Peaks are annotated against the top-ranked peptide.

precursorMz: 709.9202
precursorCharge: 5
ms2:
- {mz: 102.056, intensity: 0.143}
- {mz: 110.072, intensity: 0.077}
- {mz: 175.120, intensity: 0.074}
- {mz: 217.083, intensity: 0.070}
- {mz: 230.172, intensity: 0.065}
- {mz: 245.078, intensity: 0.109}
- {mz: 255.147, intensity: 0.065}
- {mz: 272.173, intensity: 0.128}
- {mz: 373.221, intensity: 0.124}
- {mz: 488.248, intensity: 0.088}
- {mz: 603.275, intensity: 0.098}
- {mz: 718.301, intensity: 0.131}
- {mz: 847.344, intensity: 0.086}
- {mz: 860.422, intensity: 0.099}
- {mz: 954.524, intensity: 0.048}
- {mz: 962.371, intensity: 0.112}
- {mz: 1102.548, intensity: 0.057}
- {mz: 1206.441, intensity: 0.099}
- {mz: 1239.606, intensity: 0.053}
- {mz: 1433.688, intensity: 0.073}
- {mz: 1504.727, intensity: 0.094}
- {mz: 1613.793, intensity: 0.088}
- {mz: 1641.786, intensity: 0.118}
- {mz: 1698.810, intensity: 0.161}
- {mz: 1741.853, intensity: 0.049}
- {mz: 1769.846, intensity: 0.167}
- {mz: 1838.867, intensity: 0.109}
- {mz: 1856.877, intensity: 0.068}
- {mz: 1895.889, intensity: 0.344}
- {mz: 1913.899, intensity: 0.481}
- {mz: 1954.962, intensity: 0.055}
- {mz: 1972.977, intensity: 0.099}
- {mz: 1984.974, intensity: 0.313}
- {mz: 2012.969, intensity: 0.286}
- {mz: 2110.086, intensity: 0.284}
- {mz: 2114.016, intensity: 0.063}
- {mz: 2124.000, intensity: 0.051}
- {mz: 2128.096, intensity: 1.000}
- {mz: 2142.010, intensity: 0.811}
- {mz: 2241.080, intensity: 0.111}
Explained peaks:
  175.12 y1
  272.17 y2
  373.22 y3
  488.25 y4
  603.28 y5
  718.30 y6
  847.34 y7
  962.37 y8
  1206.44 y10
  860.42 b6
  1102.55 b8
  1239.61 b9
  1433.69 b11
  1504.73 b12
  1641.79 b13
  1698.81 b14
  1769.85 b15
  1856.88 b16
  1913.90 b17
  2012.97 b18
  2142.01 b19
  2241.08 b20
  255.15 y2-NH3
  1838.87 b16-H2O
  1895.89 b17-H2O
  2124.00 b19-H2O
  1613.79 a13
  1741.85 a15
  1984.97 a18
  2114.02 a19
  217.08 int(DT)
  245.08 int(DE)
  102.06 Imm-E
  110.07 Imm-H
  230.17 tag ion
Candidate: (+229.16)-EATAEEIEHGHAHGASGVEVVDEDEDDDTPR
Probability: 99%
Other candidates: n/a
Elemental formula: C142[13C]4H222N41[15N]O61; Theoretical neutral mass: 3544.5665 Da; Precursor error: -0.5 ppm; Bonds covered: 22 of 30; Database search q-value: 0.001

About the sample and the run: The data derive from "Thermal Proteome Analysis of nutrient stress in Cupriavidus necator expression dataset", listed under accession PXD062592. Source species: Cupriavidus necator H16. Sample details: strain: H16; material: cells. The peptides result from digestion with trypsin. MS/MS acquired on Q Exactive. Processing: isotope clusters collapsed and converted to charge 1; other peaks left as measured.